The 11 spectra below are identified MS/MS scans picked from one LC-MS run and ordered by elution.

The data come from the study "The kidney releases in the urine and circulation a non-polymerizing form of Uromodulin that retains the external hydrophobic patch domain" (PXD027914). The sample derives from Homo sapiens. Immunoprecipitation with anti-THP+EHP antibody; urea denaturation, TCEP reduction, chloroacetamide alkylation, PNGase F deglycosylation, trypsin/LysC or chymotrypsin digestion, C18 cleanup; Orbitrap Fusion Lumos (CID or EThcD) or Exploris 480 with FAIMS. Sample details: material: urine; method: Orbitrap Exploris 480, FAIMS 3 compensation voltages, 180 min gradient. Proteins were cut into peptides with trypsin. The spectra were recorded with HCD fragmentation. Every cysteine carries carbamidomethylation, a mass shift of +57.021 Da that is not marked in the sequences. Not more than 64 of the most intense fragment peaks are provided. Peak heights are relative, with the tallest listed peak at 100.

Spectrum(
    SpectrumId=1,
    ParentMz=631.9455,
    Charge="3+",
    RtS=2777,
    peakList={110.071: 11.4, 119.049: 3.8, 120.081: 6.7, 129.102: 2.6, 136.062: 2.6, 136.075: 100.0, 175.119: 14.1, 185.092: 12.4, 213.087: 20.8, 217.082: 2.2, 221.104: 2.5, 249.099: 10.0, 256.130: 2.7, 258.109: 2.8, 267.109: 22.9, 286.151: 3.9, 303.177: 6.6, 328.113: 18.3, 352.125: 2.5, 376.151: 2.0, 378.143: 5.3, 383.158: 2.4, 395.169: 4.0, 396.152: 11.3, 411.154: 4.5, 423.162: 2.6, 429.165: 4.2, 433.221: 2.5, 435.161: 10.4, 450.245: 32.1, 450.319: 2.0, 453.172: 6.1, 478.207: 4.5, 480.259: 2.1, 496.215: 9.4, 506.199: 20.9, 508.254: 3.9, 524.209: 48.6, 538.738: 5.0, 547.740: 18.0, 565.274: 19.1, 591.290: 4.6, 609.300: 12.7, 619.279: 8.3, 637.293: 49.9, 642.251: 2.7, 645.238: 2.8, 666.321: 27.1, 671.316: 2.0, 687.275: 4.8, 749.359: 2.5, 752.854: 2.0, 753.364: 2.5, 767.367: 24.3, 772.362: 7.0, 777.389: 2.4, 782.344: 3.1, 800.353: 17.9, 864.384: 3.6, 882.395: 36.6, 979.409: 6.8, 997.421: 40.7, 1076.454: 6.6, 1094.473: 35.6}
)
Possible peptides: {"EHEGAIYPDN[+0.9840]TTDFQR": "99%"}
Intensity explained: 92%; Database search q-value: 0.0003; Order not shown by the fragments: E1-H2
Peak assignments: y1 at 175.119 | y2 at 303.177 | y3 at 450.245 | y4 at 565.274 | y5 at 666.321 | y6 at 767.367 | y7 at 882.395 | y8 at 997.421 | y9 at 1094.473 | y9++ at 547.740 | b2 at 267.109 | b3 at 396.152 | b4 at 453.172 | b5 at 524.209 | b6 at 637.293 | b7 at 800.353 | y2-NH3 at 286.151 | y3-NH3 at 433.221 | y6-H2O at 749.359 | y7-H2O at 864.384 | y8-H2O at 979.409 | y9-H2O at 1076.454 | y9-H2O++ at 538.738 | b2-H2O at 249.099 | b3-H2O at 378.143 | b4-H2O at 435.161 | b5-H2O at 506.199 | b6-H2O at 619.279 | b7-H2O at 782.344 | a5 at 496.215 | a6 at 609.300 | a7 at 772.362 | PD-CO internal at 185.092 | PD internal at 213.087 | N[+0.9840]T internal at 217.082 | EGA internal at 258.109 | PDN[+0.9840] internal at 328.113 | YPD internal at 376.151 | HEGA internal at 395.169 | PDN[+0.9840]T internal at 429.165 | PDN[+0.9840]TTD internal at 645.238 | imm(H) at 110.071 | imm(F) at 120.081 | imm(Y) at 136.075

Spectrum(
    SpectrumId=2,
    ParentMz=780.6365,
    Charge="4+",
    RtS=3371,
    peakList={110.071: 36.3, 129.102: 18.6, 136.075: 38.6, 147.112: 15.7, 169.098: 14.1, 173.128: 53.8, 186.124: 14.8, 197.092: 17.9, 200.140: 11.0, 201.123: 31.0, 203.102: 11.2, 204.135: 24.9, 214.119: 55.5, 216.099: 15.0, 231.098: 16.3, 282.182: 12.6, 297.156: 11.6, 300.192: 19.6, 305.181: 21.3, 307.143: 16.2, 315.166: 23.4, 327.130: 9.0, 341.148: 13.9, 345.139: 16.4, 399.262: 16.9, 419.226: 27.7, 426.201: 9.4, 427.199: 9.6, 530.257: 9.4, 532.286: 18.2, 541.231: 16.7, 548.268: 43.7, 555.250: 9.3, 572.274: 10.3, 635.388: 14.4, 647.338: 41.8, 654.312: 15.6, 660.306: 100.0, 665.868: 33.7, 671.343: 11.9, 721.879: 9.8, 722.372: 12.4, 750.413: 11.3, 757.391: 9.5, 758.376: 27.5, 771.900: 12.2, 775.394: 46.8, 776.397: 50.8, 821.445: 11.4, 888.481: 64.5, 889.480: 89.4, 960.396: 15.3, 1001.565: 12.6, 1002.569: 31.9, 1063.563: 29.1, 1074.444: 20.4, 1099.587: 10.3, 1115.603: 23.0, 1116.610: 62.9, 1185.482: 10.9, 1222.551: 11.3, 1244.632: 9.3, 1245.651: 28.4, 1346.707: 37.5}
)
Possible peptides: {"SLVVVHPLAKPGADPCLYQNGGCEHICK": "90%"}
Intensity explained: 22%; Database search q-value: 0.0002; Order not shown by the fragments: S1-L2, V5-H6, P7-C16, L17-Q19, G21-I26
Peak assignments: y1 at 147.112 | y2 at 307.143 | y8 at 960.396 | y9 at 1074.444 | b2 at 201.123 | b3 at 300.192 | b4 at 399.262 | b6 at 635.388 | b16++ at 821.445 | y1-H2O at 129.102 | y10-NH3 at 1185.482 | b3-H2O at 282.182 | a2 at 173.128 | PGAD internal at 341.148 | imm(H) at 110.071 | imm(Y) at 136.075

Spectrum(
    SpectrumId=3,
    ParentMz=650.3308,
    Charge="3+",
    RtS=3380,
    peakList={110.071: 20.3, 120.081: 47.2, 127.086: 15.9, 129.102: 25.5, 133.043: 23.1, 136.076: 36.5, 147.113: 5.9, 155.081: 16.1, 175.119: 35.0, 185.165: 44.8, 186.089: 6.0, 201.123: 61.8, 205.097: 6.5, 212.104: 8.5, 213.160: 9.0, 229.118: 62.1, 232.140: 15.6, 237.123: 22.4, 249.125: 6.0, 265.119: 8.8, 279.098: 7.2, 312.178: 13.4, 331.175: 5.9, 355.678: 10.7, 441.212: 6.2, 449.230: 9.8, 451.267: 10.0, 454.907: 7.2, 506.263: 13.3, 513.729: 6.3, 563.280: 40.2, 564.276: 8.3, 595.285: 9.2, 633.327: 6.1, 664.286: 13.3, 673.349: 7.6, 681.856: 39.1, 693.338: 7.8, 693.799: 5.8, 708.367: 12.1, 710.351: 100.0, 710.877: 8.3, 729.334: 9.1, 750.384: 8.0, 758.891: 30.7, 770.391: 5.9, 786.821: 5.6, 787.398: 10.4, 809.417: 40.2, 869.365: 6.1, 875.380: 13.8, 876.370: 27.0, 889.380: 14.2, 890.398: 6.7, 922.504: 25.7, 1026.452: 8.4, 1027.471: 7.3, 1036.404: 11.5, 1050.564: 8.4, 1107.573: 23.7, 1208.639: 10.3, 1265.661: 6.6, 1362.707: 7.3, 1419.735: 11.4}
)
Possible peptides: {"VEFGPGPGTGQLVFGGHHR": "99%"}
Intensity explained: 69%; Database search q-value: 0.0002; Order not shown by the fragments: V1-E2
Peak assignments: y1 at 175.119 | y2 at 312.178 | y3 at 449.230 | y4 at 506.263 | y5 at 563.280 | y6 at 710.351 | y6++ at 355.678 | y7 at 809.417 | y8 at 922.504 | y9 at 1050.564 | y10 at 1107.573 | y11 at 1208.639 | y12 at 1265.661 | y12++ at 633.327 | y13 at 1362.707 | y13++ at 681.856 | y14 at 1419.735 | y15++ at 758.891 | y16++ at 787.398 | b2 at 229.118 | b11 at 1027.471 | y13-NH3++ at 673.349 | y15-NH3++ at 750.384 | a2 at 201.123 | GP-CO internal at 127.086 | GP internal at 155.081 | LV-CO internal at 185.165 | GQ internal at 186.089 | FG internal at 205.097 | GPG internal at 212.104 | LV internal at 213.160 | PGTGQ internal at 441.212 | imm(H) at 110.071 | imm(F) at 120.081

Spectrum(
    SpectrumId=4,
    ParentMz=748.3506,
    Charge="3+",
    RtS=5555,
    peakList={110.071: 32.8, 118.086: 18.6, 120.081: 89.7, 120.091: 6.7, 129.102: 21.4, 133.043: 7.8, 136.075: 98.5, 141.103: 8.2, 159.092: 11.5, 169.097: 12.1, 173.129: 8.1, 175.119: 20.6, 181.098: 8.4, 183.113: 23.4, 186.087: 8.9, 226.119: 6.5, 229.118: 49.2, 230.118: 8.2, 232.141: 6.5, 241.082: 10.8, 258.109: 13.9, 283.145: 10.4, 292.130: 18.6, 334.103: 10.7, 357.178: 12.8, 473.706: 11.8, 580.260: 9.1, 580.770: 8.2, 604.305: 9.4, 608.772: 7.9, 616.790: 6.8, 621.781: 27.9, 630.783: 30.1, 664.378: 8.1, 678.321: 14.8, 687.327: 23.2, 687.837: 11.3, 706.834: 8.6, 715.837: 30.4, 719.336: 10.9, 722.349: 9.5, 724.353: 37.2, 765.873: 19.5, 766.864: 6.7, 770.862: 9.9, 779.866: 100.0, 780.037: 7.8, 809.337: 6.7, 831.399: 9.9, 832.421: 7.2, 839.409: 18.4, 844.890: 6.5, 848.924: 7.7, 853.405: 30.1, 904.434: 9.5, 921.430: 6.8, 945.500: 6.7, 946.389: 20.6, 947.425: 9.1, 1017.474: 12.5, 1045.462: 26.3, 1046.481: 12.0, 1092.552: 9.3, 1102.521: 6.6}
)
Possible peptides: {"DTDRFSSHVGGTLGQFYQEV": "99%"}
Intensity explained: 61%; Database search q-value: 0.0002; Order not shown by the fragments: D1-S7, Y17-E19
Peak assignments: y1 at 118.086 | b7 at 809.337 | b8++ at 473.706 | b9 at 1045.462 | b11++ at 580.260 | b12++ at 630.783 | b13++ at 687.327 | b14++ at 715.837 | b15++ at 779.866 | b16++ at 853.405 | y2-H2O at 229.118 | y3-H2O at 357.178 | b12-H2O++ at 621.781 | b13-H2O++ at 678.321 | b14-H2O++ at 706.834 | b15-H2O++ at 770.862 | b16-NH3++ at 844.890 | a9 at 1017.474 | GQ internal at 186.087 | QE internal at 258.109 | YQ internal at 292.130 | imm(H) at 110.071 | imm(F) at 120.081 | imm(Y) at 136.075

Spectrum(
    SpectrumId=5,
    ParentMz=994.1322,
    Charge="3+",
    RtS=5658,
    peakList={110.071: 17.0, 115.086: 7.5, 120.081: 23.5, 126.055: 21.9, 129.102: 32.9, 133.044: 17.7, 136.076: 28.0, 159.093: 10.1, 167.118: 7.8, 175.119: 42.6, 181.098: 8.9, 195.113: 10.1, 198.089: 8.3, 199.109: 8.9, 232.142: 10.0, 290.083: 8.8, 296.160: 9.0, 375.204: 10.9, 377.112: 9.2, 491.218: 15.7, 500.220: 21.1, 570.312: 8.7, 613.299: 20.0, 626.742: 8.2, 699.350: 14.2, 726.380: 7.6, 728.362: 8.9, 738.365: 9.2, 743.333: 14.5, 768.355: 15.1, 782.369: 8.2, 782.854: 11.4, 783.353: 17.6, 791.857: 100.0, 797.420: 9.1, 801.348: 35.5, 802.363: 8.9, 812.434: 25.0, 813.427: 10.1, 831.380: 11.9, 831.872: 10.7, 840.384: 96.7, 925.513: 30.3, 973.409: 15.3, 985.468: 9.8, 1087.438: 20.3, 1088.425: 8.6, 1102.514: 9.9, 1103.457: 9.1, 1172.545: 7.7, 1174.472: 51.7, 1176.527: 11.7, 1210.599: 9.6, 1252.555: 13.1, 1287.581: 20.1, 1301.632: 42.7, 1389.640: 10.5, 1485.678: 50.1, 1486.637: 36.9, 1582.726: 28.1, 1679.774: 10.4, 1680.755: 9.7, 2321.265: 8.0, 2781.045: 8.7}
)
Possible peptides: {"KAPICEIISCEPPPTISNGDFYSNN[+0.9840]R": "95%"}
Intensity explained: 71%; Order not shown by the fragments: K1-C5, S9-E11, P14-T15, G19-D20, F21-Y22, S23-N25
Peak assignments: y1 at 175.119 | y4 at 491.218 | y6 at 801.348 | y8 at 973.409 | y9 at 1087.438 | y10 at 1174.472 | y11 at 1287.581 | y13 at 1485.678 | y13++ at 743.333 | y14 at 1582.726 | y14++ at 791.857 | y15 at 1679.774 | y15++ at 840.384 | b5 at 570.312 | b6 at 699.350 | b7 at 812.434 | b8 at 925.513 | b11 at 1301.632 | y6-H2O at 783.353 | y14-H2O++ at 782.854 | y15-H2O++ at 831.380 | y15-NH3++ at 831.872 | PP-CO internal at 167.118 | PT-H2O internal at 181.098 | PP internal at 195.113 | PT internal at 199.109 | CE internal at 290.083 | PPT internal at 296.160 | SCE internal at 377.112 | PICE internal at 500.220 | PICEI internal at 613.299 | PICEII internal at 726.380 | imm(F) at 120.081 | imm(C(cam)) at 133.044 | imm(Y) at 136.076

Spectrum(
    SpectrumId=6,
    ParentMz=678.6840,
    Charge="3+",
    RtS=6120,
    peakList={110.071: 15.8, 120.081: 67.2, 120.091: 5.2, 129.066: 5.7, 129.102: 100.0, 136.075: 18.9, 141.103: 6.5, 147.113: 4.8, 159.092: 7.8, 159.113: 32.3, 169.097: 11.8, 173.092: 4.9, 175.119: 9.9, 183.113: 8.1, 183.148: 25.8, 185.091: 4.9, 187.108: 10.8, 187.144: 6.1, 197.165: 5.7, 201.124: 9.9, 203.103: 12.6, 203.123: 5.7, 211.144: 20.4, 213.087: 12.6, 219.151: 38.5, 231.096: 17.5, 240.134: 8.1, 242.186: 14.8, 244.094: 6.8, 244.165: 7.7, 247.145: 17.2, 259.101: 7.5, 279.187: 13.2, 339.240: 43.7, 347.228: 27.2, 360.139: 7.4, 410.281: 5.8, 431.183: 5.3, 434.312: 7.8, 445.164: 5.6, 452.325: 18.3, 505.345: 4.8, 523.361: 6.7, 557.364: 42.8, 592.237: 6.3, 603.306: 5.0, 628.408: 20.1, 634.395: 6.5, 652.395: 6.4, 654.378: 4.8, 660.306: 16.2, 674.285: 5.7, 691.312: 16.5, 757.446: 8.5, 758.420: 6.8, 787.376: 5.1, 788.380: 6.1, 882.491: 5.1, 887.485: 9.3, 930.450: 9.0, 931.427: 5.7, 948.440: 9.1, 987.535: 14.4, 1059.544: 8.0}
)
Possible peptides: {"VFSNGADLSGVTEEAPLKLS": "90%"}
Intensity explained: 42%; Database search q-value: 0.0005; Order not shown by the fragments: V1-F2, S3-D7, L8-G10, T12-E13, P16-L17, K18-S20
Peak assignments: y3 at 347.228 | y5 at 557.364 | y5++ at 279.187 | y6 at 628.408 | y7 at 757.446 | y9 at 987.535 | b2 at 247.145 | b7 at 691.312 | b10 at 948.440 | y2-H2O at 201.124 | b7-NH3 at 674.285 | b10-NH3 at 931.427 | a2 at 219.151 | GAD internal at 244.094 | PLK internal at 339.240 | TEE internal at 360.139 | PLKL internal at 452.325 | imm(F) at 120.081

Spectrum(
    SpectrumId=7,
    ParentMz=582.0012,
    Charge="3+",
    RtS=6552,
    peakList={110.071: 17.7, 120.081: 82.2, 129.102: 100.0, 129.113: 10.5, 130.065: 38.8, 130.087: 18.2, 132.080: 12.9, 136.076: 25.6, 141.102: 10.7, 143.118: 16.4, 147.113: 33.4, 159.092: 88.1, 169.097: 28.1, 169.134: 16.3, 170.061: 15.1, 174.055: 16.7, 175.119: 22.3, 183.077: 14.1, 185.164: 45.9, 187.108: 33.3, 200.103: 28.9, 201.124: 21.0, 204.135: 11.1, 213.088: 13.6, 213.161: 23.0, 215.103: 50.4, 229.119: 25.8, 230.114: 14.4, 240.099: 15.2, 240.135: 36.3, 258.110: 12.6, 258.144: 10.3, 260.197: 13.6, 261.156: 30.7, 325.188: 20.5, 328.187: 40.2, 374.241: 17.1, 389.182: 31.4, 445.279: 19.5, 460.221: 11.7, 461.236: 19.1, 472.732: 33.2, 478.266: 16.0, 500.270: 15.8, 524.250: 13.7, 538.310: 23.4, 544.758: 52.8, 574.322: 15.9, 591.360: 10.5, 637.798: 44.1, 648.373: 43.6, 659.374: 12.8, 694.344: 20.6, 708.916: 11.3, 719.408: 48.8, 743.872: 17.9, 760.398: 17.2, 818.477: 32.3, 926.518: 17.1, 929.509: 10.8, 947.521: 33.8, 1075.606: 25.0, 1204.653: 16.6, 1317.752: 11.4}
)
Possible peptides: {"VDLVLEKEVAGLW[+31.9898]IK": "90%"}
Intensity explained: 47%; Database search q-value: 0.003; Order not shown by the fragments: V1-D2, G11-L12
Peak assignments: y1 at 147.113 | y2 at 260.197 | y3 at 478.266 | y5 at 648.373 | y6 at 719.408 | y7 at 818.477 | y8 at 947.521 | y9 at 1075.606 | y9++ at 538.310 | y10 at 1204.653 | y11 at 1317.752 | y11++ at 659.374 | y12++ at 708.916 | b2 at 215.103 | b3 at 328.187 | b8 at 926.518 | y1-H2O at 129.102 | y1-NH3 at 130.087 | y3-NH3 at 461.236 | y4-NH3 at 574.322 | y8-H2O at 929.509 | a2 at 187.108 | GLW[+31.9898] internal at 389.182 | AGLW[+31.9898] internal at 460.221 | LEKE internal at 500.270 | imm(W) at 159.092

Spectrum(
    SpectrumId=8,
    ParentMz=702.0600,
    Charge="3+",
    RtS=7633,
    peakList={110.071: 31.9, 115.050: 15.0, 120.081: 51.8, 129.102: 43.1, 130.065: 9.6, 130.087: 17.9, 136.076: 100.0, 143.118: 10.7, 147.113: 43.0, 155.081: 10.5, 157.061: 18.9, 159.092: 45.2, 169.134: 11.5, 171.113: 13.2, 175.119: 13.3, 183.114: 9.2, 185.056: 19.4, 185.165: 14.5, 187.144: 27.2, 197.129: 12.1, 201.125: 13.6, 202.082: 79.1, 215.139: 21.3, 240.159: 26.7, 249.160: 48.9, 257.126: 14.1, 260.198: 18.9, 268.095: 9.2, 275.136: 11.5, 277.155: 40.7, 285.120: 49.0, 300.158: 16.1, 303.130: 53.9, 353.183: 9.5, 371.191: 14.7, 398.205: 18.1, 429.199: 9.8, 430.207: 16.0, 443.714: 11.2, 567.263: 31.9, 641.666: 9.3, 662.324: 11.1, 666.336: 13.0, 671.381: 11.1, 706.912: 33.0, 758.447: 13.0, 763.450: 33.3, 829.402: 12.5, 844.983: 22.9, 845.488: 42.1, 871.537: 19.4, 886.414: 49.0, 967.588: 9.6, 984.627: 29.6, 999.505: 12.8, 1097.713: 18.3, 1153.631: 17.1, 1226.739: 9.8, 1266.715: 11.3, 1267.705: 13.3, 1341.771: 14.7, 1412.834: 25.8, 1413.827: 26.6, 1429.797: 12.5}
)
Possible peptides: {"SNTLYLADEIIIRDLNIK": "99%"}
Intensity explained: 62%; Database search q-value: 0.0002; Order not shown by the fragments: S1-N2, R13-N16
Peak assignments: y1 at 147.113 | y2 at 260.198 | y6 at 758.447 | y7 at 871.537 | y8 at 984.627 | y9 at 1097.713 | y10 at 1226.739 | y11 at 1341.771 | y11++ at 671.381 | y12 at 1412.834 | y12++ at 706.912 | y13++ at 763.450 | y14++ at 844.983 | b2 at 202.082 | b3 at 303.130 | y1-H2O at 129.102 | y1-NH3 at 130.087 | y8-NH3 at 967.588 | b2-NH3 at 185.056 | b3-H2O at 285.120 | b4-H2O at 398.205 | a3 at 275.136 | TL-CO internal at 187.144 | TL-H2O internal at 197.129 | TL internal at 215.139 | LY-CO internal at 249.160 | LY internal at 277.155 | LAD internal at 300.158 | LADE internal at 429.199 | imm(Y) at 136.076 | y14++ isotope at 845.488 | y12 isotope at 1413.827

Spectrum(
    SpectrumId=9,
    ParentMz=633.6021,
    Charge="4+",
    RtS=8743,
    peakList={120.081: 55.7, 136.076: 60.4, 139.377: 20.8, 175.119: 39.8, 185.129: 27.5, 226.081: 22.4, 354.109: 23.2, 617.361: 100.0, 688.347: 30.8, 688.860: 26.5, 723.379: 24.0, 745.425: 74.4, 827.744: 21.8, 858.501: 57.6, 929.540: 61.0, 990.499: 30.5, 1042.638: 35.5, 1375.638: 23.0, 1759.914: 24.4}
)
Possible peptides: {"ITDKGLQYAAQEGLLALQSELLR as its M+1 isotope": "90%"}
Intensity explained: 64%; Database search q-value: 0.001; Order not shown by the fragments: I1-G13, S19-L22
Peak assignments: y1 at 175.119 | y5 at 617.361 | y6 at 745.425 | y7 at 858.501 | y8 at 929.540 | y9 at 1042.638 | b13++ at 688.347 | LA internal at 185.129 | imm(Y) at 136.076

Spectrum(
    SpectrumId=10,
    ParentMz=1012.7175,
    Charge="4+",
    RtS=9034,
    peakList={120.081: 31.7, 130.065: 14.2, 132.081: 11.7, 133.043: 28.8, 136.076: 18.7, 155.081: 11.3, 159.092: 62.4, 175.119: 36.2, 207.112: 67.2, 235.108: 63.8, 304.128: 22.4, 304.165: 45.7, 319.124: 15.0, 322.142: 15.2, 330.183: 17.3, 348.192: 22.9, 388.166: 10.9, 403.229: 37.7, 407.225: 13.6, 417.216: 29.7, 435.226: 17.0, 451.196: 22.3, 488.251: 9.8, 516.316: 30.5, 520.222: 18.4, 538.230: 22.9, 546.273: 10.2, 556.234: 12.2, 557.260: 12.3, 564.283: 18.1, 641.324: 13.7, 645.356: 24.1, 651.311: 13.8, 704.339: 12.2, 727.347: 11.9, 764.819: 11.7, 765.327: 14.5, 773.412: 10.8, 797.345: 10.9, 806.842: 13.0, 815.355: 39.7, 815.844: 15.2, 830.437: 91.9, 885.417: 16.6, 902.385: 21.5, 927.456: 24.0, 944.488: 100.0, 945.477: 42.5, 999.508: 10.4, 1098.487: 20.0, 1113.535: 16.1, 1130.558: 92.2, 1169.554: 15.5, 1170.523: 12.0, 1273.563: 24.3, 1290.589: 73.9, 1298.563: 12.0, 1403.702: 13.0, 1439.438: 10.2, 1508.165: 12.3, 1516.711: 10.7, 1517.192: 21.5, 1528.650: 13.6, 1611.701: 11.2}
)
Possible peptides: {"SFISFYSALPGYICSHSPVAEN[+0.9840]DTLCWNGQELVER": "85%"}
Intensity explained: 67%; Order not shown by the fragments: S1-F2, F5-L25
Peak assignments: y1 at 175.119 | y2 at 304.165 | y3 at 403.229 | y4 at 516.316 | y5 at 645.356 | y6 at 773.412 | y7 at 830.437 | y8 at 944.488 | y9 at 1130.558 | y10 at 1290.589 | b2 at 235.108 | b3 at 348.192 | b4 at 435.226 | y8-NH3 at 927.456 | y9-NH3 at 1113.535 | y10-NH3 at 1273.563 | y26-NH3++ at 1508.165 | b3-H2O at 330.183 | b4-H2O at 417.216 | b5-H2O at 564.283 | b6-H2O at 727.347 | b8-H2O at 885.417 | a2 at 207.112 | PG internal at 155.081 | YSA-H2O internal at 304.128 | YSA internal at 322.142 | imm(F) at 120.081 | imm(C(cam)) at 133.043 | imm(Y) at 136.076 | imm(W) at 159.092

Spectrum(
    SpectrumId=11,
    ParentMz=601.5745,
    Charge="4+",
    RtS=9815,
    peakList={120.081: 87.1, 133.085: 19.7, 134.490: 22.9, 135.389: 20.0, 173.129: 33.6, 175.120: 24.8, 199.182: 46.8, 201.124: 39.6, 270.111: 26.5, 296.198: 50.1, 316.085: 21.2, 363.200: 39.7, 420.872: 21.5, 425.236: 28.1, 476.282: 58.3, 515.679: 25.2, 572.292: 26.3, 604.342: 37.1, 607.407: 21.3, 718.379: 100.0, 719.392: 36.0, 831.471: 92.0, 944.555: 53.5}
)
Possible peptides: {"LSLLEEPGN[+0.9840]GTFTVILNQLTSR": "90%"}
Intensity explained: 69%; Order not shown by the fragments: L1-S2, L3-V14, T20-S21
Peak assignments: y1 at 175.120 | y3 at 363.200 | y4 at 476.282 | y5 at 604.342 | y6 at 718.379 | y7 at 831.471 | y8 at 944.555 | b2 at 201.124 | b3-H2O at 296.198 | a2 at 173.129 | PGN[+0.9840] internal at 270.111 | imm(F) at 120.081